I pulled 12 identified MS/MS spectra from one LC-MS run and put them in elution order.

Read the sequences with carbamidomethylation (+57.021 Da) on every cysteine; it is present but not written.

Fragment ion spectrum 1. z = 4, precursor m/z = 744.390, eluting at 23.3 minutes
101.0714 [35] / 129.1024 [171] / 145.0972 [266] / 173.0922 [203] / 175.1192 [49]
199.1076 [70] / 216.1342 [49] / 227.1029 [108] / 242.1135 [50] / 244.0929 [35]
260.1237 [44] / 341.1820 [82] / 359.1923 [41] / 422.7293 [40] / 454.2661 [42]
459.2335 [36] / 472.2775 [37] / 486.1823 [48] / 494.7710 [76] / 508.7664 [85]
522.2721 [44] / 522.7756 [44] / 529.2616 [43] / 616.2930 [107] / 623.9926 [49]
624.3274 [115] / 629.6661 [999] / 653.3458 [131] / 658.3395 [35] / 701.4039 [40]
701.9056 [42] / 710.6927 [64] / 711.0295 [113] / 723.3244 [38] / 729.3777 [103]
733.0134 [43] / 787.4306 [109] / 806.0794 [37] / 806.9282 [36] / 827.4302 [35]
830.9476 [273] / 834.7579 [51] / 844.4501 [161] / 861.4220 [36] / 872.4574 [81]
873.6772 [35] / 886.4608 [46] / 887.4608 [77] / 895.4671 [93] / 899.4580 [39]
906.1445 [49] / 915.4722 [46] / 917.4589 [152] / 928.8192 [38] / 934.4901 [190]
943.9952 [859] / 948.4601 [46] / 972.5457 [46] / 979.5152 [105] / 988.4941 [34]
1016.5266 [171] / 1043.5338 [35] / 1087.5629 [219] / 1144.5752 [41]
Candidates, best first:
1. TASVLSKDDVAPESGDTTVKKPESKKEQ - 0.90
Residues whose order the peaks leave open: T1-A2, P12-D16, T17-Q28
Assignments:
101.07,immonium Q
145.10,a2
173.09,b2
242.11,b3-H2O
260.12,b3
341.18,b4-H2O
359.19,b4
454.27,b5-H2O
459.23,b9^2
472.28,b5
486.18,int. PESGD
508.77,b10^2
701.91,y12^2
806.08,y22^3
827.43,y7-H2O
917.46,b9
1016.53,b10
1087.56,b11
1144.58,y21^2

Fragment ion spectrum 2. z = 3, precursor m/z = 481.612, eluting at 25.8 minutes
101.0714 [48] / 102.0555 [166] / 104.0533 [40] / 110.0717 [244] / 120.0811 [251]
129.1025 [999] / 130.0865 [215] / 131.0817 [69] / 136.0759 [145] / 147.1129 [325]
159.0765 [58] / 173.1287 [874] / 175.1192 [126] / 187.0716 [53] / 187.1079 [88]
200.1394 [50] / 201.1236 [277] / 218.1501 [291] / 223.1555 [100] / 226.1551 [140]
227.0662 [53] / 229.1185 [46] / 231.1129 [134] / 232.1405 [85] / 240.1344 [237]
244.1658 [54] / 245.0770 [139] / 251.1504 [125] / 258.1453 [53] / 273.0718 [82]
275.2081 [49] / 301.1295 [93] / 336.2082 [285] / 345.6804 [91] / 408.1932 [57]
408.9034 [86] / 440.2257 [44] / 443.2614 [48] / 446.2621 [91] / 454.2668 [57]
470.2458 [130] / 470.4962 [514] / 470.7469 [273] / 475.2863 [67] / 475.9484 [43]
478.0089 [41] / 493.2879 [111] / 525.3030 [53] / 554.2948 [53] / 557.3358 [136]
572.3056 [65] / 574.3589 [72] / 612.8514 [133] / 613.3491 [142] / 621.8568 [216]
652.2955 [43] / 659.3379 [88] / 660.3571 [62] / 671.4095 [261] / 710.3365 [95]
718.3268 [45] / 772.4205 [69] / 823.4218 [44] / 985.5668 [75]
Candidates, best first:
1. SIEKGGSLPKVEAK - 0.99
Residues whose order the peaks leave open: S1-I2, V11-E12
Assignments:
102.06,immonium E
129.10,y1-H2O
130.09,y1-NH3
147.11,y1
173.13,a2
200.14,y2-H2O
201.12,b2
218.15,y2
226.16,int. PK
229.12,int. VE
258.15,b5^2
336.21,y6^2
446.26,y4
454.27,int. PKVE
493.29,y10^2
525.30,int. PKVEA
554.29,b6-H2O
557.34,y11^2
572.31,b6
574.36,y5
612.85,y12-H2O^2
613.35,b12^2
621.86,y12^2
659.34,b7
671.41,y6
772.42,b8
985.57,y10

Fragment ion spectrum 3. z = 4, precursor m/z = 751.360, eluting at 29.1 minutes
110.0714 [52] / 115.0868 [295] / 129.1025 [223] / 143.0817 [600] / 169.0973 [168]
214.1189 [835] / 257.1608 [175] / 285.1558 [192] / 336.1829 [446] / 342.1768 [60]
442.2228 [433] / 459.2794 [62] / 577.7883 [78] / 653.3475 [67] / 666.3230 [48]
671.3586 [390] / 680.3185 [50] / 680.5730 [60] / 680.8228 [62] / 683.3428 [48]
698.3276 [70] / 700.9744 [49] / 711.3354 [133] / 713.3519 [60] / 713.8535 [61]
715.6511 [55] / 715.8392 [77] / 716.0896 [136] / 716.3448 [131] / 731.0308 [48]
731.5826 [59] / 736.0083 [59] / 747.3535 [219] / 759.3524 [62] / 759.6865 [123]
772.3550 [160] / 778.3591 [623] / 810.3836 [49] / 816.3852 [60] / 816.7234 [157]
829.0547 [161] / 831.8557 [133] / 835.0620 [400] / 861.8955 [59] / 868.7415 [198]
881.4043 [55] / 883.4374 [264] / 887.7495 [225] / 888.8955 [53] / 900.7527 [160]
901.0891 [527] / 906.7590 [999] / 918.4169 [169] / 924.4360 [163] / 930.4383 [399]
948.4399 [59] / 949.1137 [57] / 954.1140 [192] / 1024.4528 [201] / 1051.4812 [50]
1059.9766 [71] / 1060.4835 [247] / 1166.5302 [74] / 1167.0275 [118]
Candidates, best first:
1. AAAAGGTGLGAGASYGSAADRDRDPDPDRAGR - 0.99
Residues whose order the peaks leave open: G8-L9, A11-D20, R21-D22, R23-D24, P25-D26, P27-D28, G31-R32
Assignments:
115.09,a2
143.08,b2
214.12,b3
257.16,a4
285.16,b4
336.18,y6^2
342.18,b5
442.22,y8^2
459.28,y4
577.79,y10^2
653.35,y6-H2O
671.36,y6
713.35,y12^2
713.85,y12^2 iso1
715.84,y30^4
716.09,y30^4 iso1
716.34,y30^4 iso2
759.35,y22^3
759.69,y22^3 iso1
778.36,y23^3
835.06,y25^3
868.74,y26^3
883.44,y8
887.75,y27^3
900.75,b29^3
906.76,y28^3
924.44,b30^3
930.44,y29^3
954.11,y30^3
1051.48,b24-H2O^2
1060.48,b24^2
1166.53,b26^2
1167.03,y23^2

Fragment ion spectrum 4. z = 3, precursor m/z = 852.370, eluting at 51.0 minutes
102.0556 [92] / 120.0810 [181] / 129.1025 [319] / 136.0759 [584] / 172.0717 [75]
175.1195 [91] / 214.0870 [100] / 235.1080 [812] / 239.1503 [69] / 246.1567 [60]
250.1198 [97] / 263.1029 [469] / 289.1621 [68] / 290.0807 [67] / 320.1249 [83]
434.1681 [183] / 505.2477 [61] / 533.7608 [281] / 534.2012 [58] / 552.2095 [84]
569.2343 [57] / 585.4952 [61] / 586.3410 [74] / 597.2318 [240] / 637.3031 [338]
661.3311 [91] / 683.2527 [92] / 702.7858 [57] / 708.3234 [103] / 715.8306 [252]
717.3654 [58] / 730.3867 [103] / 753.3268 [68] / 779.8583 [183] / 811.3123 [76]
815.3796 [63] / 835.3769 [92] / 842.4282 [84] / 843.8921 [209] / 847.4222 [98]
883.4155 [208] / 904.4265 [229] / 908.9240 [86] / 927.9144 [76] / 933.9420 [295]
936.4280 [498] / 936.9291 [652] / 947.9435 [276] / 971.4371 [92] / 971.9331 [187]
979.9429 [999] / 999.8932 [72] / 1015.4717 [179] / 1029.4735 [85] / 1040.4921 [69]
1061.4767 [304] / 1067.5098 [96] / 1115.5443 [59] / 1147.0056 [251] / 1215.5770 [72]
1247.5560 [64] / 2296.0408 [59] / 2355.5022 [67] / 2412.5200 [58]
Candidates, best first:
1. DFGNYSGQQQSNYGPM[+15.9949]KGGSFGGR - 0.99
Residues whose order the peaks leave open: D1-F2, G7-Q8, S11-Y13, P15-K17, G18-F21
Assignments:
120.08,immonium F
136.08,immonium Y
172.07,int. GN
175.12,y1
235.11,a2
263.10,b2
289.16,y3
320.12,b3
434.17,b4
505.25,y10^2
533.76,y11^2
569.23,a5
597.23,b5
637.30,y7
715.83,y14^2
779.86,y15^2
835.38,y16-NH3^2
843.89,y16^2
904.43,y18-CH4SO^2
927.91,y18-NH3^2
936.43,y18^2
936.93,y18^2 iso1
947.94,y19-CH4SO^2
971.44,y19-NH3^2
971.93,y19-NH3^2 iso1
979.94,y19^2
1029.47,y20-CH4SO^2
1061.48,y20^2
1147.01,y22^2

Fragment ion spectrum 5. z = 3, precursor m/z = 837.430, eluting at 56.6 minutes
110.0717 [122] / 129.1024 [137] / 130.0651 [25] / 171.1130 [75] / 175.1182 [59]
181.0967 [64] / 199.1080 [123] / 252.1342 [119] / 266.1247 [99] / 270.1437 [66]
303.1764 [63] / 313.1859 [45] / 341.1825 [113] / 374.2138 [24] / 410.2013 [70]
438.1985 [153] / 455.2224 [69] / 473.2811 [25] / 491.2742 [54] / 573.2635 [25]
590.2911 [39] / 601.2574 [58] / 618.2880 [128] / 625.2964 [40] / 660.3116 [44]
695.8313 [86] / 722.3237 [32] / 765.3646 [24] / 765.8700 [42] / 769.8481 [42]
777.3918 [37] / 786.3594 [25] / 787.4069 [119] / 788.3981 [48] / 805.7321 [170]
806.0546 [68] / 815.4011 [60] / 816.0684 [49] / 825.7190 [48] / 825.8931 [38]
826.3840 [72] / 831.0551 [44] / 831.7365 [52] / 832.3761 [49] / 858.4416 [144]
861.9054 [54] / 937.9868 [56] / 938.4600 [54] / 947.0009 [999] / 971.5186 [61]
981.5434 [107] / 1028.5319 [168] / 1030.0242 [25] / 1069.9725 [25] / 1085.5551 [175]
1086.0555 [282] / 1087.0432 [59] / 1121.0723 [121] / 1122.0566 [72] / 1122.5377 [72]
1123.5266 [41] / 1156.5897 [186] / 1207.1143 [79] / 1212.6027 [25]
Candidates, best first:
1. PTAANYPSSSRTPQAPASANLVGPR - 0.90
Residues whose order the peaks leave open: P7-A15, P16-P24
Assignments:
171.11,a2
175.12,y1
181.10,b2-H2O
199.11,b2
252.13,b3-H2O
270.14,b3
313.19,a4
341.18,b4
438.20,b5-NH3
455.22,b5
491.27,y10^2
590.29,a6
601.26,b6-NH3
618.29,b6
765.36,b15^2
765.87,b15^2 iso1
937.99,y19-H2O^2
947.00,y19^2
981.54,y10
1028.53,y20^2
1085.56,y21^2
1086.06,y21^2 iso1
1121.07,y22^2
1156.59,y23^2
1207.11,y24^2

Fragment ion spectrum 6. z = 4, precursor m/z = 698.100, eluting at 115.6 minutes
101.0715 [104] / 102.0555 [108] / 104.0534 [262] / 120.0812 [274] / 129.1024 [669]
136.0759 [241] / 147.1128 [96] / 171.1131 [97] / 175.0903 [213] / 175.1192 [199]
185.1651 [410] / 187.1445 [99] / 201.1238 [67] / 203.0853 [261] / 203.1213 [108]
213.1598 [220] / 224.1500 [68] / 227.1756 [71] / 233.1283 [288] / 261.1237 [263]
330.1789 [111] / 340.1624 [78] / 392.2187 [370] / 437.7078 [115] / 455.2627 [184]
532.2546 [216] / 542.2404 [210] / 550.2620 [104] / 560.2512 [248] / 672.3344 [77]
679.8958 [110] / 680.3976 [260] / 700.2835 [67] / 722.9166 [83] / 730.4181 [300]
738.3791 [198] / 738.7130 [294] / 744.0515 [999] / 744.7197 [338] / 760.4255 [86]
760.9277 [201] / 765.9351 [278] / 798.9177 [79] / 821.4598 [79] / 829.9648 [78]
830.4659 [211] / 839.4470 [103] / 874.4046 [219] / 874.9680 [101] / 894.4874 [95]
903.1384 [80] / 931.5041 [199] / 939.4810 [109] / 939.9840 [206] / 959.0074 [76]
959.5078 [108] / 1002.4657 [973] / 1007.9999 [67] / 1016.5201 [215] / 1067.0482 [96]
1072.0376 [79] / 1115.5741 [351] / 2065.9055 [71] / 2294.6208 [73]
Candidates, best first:
1. MASGGGVPTDEEQATGLEREIMLAAKK - 0.90
Residues whose order the peaks leave open: M1-A2, S3-V7, G16-K26
Assignments:
101.07,immonium Q
102.06,immonium E
104.05,immonium M
129.10,y1-H2O
147.11,y1
175.09,a2
203.09,b2
532.25,a7
542.24,b7-H2O
560.25,b7
679.90,y12^2
700.28,int. PTDEEQ
730.42,y13^2
744.05,y20^3
765.94,y14^2
821.46,y15-NH3^2
829.96,y15^2
894.49,y16^2
959.01,y17^2
959.51,y17^2 iso1
1008.00,y18-NH3^2
1016.52,y18^2
1067.05,y19^2
1115.57,y20^2

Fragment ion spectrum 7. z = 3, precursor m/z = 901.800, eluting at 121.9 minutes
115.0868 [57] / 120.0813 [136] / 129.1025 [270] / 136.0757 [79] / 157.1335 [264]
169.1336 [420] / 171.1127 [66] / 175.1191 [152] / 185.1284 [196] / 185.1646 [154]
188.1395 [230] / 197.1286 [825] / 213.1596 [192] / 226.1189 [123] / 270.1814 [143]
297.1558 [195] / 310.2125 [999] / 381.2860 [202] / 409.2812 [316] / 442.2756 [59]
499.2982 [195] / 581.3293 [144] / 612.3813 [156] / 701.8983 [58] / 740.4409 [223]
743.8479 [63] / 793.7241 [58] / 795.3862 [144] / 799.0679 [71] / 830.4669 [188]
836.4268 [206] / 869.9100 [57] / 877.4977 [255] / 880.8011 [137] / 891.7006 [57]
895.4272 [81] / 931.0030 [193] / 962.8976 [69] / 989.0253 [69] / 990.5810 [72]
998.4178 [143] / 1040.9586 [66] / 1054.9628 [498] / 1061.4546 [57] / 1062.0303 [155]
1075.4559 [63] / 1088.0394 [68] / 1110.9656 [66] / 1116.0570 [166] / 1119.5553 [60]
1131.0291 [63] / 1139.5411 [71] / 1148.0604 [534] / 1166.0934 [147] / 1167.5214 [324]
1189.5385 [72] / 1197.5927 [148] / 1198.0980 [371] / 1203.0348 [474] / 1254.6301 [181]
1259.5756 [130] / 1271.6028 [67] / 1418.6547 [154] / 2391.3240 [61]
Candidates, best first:
1. PVLVGDM[+15.9949]DNSGSLNAQVIHQLGPGLR - 0.99
Residues whose order the peaks leave open: P1-V2, M7-D8, N9-S10, G11-L13, N14-V17, P23-L25
Assignments:
169.13,a2
171.11,int. LG
175.12,y1
185.16,int. VL-CO
197.13,b2
213.16,int. VL
270.18,int. LVG
310.21,b3
381.29,a4
409.28,b4
442.28,y4
499.30,y5
581.33,b6
612.38,y6
701.90,y13^2
740.44,y7
830.47,y16^2
836.43,y24^3
877.50,y8
931.00,y18^2
990.58,y9
1062.03,y20^2
1116.06,y22-CH4SO^2
1119.56,y21^2
1139.54,y22-NH3^2
1148.06,y22^2
1197.59,y23^2
1198.10,y23^2 iso1

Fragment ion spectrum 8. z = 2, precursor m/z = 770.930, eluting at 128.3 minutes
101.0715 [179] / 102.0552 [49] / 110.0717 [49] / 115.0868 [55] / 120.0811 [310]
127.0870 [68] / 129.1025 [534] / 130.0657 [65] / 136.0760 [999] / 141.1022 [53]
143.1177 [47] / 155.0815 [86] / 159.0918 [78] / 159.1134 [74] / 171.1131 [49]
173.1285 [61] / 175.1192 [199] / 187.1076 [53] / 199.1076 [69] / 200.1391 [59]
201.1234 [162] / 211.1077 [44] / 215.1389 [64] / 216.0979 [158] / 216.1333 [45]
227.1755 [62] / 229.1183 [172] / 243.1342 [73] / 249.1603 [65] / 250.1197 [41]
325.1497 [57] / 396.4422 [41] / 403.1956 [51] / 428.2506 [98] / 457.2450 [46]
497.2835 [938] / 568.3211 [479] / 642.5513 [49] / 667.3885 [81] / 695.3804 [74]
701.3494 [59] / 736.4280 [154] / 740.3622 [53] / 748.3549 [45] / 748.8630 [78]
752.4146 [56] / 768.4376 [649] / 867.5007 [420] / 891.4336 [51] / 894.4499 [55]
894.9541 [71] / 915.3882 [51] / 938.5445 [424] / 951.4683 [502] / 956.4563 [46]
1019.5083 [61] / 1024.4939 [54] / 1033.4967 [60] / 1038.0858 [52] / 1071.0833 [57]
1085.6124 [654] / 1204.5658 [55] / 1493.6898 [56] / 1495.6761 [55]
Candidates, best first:
1. GPTSLFAVTVAPPGAR - 0.99
Residues whose order the peaks leave open: G1-P2, T3-L5, P12-A15
Assignments:
120.08,immonium F
127.09,a2
143.12,int. AV-CO
155.08,b2
171.11,int. AV
173.13,int. SL-CO
175.12,y1
199.11,int. PT
201.12,int. SL
325.15,b4-H2O
497.28,y5
568.32,y6
667.39,y7
768.44,y8
867.50,y9
938.54,y10
1085.61,y11

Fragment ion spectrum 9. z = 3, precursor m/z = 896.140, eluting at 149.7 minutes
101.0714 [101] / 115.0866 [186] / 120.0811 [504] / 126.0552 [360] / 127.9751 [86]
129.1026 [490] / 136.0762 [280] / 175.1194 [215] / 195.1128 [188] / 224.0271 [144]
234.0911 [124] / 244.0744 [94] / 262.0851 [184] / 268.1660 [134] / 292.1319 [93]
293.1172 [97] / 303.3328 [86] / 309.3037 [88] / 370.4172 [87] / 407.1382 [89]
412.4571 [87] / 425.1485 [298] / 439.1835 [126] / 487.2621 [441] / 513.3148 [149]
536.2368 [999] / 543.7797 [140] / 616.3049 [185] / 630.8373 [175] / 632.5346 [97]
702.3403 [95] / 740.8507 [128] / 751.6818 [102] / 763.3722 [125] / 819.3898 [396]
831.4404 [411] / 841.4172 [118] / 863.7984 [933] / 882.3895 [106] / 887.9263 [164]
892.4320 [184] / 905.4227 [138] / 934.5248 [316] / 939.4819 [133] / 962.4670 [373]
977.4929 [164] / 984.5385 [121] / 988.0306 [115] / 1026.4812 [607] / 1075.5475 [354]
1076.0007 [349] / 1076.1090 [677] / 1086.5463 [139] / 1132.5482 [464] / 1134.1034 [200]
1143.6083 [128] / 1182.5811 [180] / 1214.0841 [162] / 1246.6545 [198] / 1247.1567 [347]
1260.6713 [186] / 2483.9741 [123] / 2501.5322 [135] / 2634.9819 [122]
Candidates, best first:
1. PPPEDPSVPVALNIGKLAQFEPSQR - 0.90
Residues whose order the peaks leave open: P3-D5, P6-V8, P9-A11, L12-I14, G15-K16, A18-Q19, P22-Q24
Assignments:
101.07,immonium Q
120.08,immonium F
175.12,y1
195.11,b2
268.17,int. PVA
439.18,int. PPED
487.26,y4
536.24,b5
616.30,y5
630.84,y11^2
763.37,y6
819.39,b8
831.44,y23^3
863.80,y24^3
934.52,y17^2
962.47,y8
1075.55,y9
1076.11,y20^2
1086.55,b11
1246.65,y23^2
1247.16,y23^2 iso1
1260.67,y11

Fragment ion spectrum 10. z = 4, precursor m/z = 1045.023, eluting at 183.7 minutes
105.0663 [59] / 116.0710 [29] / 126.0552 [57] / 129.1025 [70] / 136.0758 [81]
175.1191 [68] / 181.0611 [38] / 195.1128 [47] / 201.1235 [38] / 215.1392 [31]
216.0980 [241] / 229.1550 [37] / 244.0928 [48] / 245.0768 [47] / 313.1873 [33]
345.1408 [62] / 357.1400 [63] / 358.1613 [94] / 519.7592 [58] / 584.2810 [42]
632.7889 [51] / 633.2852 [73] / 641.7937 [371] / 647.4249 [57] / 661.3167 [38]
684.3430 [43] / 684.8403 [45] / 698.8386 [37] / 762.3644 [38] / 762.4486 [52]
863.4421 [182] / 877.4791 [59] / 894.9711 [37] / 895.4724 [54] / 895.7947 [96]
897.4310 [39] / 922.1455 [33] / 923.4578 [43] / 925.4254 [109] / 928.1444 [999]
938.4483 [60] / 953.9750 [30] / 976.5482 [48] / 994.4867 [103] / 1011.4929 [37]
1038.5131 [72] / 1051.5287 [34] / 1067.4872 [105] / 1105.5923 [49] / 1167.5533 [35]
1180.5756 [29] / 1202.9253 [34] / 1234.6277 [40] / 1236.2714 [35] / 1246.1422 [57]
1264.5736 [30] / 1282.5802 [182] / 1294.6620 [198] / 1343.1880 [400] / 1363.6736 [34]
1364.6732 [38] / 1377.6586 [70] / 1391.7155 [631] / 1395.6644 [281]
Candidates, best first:
1. SQESKTTYLEDLPPPPEYELAPSKLEEEVDDVFLIR - 0.99
Residues whose order the peaks leave open: S1-Q2, S4-T6, P16-A21, P22-L25, V32-I35
Assignments:
136.08,immonium Y
175.12,y1
195.11,int. PP
216.10,b2
245.08,int. ED
313.19,int. PSK
345.14,b3
358.16,int. LED
519.76,b9^2
584.28,b10^2
632.79,b11-H2O^2
633.29,b11-NH3^2
641.79,b11^2
647.42,y5
661.32,b6
762.36,b7
762.45,y6
863.44,y22^3
877.48,y7
894.97,y15^2
895.47,y15^2 iso1
895.79,y23^3
897.43,a8
925.43,b8
928.14,y24^3
976.55,y8
1038.51,b9
1105.59,y9
1167.55,b10
1234.63,y10
1246.14,y21^2
1264.57,b11-H2O
1282.58,b11
1294.66,y22^2
1343.19,y23^2
1363.67,y11
1364.67,y11 iso1
1377.66,b12-H2O
1391.72,y24^2
1395.66,b12

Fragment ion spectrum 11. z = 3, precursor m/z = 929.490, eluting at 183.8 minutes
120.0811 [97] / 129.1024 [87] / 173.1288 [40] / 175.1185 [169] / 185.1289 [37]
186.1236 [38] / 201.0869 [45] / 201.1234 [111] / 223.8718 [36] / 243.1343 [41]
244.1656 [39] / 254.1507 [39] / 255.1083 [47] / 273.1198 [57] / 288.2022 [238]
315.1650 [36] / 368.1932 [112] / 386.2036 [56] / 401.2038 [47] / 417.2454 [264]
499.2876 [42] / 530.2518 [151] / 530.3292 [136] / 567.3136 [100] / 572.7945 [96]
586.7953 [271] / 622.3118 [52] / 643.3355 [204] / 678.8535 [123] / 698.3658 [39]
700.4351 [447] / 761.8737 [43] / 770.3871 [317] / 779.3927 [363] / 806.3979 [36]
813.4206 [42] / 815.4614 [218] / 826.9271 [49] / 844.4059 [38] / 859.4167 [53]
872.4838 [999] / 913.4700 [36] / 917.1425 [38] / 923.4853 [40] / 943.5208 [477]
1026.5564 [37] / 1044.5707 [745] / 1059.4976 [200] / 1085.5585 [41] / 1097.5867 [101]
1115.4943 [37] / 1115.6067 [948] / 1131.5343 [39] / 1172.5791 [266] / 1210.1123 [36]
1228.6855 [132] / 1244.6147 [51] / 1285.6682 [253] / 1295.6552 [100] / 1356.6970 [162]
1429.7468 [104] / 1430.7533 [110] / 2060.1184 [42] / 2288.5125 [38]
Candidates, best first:
1. ISAEGDSKAAELIANSLATAGDGLIELR at M+1 - 0.90
Residues whose order the peaks leave open: I1-S2, A3-E4, G5-A9, A10-E11, N15-S16, G23-L24
Assignments:
173.13,a2
175.12,y1
185.13,int. IA
201.09,int. AE
201.12,b2
243.13,int. EL
244.17,a3
254.15,b3-H2O
255.11,int. ANS-H2O
273.12,int. ANS
288.20,y2
315.17,int. NSL
386.20,int. IANS
401.20,b4
417.25,y3
530.25,b11^2
530.33,y4
586.80,b12^2
643.34,b13^2
678.85,b14^2
700.44,y6
770.39,b16-H2O^2
779.39,b16^2
815.46,y7
826.93,b17-H2O^2
859.42,b9
872.48,y8
913.47,b19-NH3^2
923.49,precursor-NH3^3
943.52,y9
1026.56,y10-H2O
1044.57,y10
1059.50,b11
1097.59,y11-H2O
1115.61,y11
1172.58,b12
1228.69,y12
1285.67,b13
1356.70,b14

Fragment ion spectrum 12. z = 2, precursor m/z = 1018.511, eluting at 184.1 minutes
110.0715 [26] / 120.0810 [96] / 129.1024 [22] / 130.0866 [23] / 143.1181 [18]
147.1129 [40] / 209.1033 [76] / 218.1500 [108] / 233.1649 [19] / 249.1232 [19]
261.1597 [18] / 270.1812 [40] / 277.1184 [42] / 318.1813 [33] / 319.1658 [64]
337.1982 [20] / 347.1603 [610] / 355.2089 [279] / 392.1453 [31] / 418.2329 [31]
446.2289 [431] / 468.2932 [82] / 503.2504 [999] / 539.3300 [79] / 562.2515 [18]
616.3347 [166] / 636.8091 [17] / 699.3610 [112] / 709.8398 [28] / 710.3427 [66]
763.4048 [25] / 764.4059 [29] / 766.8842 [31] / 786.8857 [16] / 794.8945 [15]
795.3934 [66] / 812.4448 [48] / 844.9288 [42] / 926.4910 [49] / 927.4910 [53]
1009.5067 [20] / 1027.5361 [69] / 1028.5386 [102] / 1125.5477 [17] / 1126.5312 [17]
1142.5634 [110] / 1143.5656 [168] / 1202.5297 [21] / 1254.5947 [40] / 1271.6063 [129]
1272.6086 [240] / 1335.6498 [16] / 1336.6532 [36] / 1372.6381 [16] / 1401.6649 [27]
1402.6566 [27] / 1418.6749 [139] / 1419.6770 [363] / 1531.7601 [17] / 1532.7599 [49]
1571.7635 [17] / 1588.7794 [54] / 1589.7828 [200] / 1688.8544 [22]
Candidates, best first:
1. AYLVGLFEDTN[+0.9840]LCAIHAK - 0.99
Residues whose order the peaks leave open: A1-L3
Assignments:
110.07,immonium H
120.08,immonium F
129.10,y1-H2O
130.09,y1-NH3
147.11,y1
218.15,y2
355.21,y3
468.29,y4
539.33,y5
636.81,y11^2
699.36,y6
710.34,y12^2
766.88,y13^2
786.89,y14-NH3^2
795.39,y14^2
812.44,y7
844.93,y15^2
927.49,y8
1009.51,precursor-H2O^2
1028.54,y9
1125.55,y10-H2O
1126.53,y10-NH3
1143.57,y10
1254.59,y11-H2O
1272.61,y11
1401.66,y12-H2O
1402.66,y12-NH3
1419.68,y12
1532.76,y13
1571.76,y14-H2O
1589.78,y14
1688.85,y15

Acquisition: Organism: Homo sapiens. Conditions of this sample: strain: K562; material: nuclear fraction; extract: total protein; method: nanoLC-MS/MS Q Exactive Plus, data-dependent. Fragmentation was carried out by HCD.